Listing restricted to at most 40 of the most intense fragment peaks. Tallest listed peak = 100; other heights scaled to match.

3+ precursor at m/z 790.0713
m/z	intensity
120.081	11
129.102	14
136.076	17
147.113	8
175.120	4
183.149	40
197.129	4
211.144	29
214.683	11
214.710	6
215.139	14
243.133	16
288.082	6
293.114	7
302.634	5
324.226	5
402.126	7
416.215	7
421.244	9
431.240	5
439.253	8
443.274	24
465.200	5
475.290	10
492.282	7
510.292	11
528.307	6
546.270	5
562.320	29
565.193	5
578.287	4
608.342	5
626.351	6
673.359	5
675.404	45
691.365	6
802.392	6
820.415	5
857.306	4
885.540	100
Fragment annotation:
147.11 → y1
475.29 → y5
562.32 → y6
675.40 → y7
885.54 → y9
443.27 → y9^2
243.13 → b2
528.31 → b5
691.37 → b6
820.42 → b7
129.10 → y1-18
439.25 → b4-18
510.29 → b5-18
673.36 → b6-18
802.39 → b7-18
215.14 → a2
183.15 → int. PI-28
197.13 → int. VP
211.14 → int. PI
288.08 → int. GDD
293.11 → int. YE
324.23 → int. PII
402.13 → int. NGDD
465.20 → int. TAYE
136.08 → imm(Y)
Call: ELLTAYEYNGDDVPIISGSALK
Conf.: strong, 90%
Modifications: none | Calculated mass: 2367.1846 Da | Precursor mass error: +3.2 ppm | Bonds covered: 9 of 21 | Protein: Elongation factor Tu (LOC100830133, I1IB68) | Species: Brachypodium distachyon | Precursor neutral mass: 2367.192 Da

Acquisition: The sample is from Brachypodium distachyon. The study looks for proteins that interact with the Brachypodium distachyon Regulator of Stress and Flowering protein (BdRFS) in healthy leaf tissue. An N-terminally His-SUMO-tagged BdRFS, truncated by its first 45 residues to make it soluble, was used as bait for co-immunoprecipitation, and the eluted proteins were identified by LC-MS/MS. Experimental condition: material: leaf; health: healthy; extract: co-immunoprecipitation eluate, in-gel trypsin digest. Peptides were generated by digestion with trypsin. Run on Q Exactive HF, fragmented with HCD.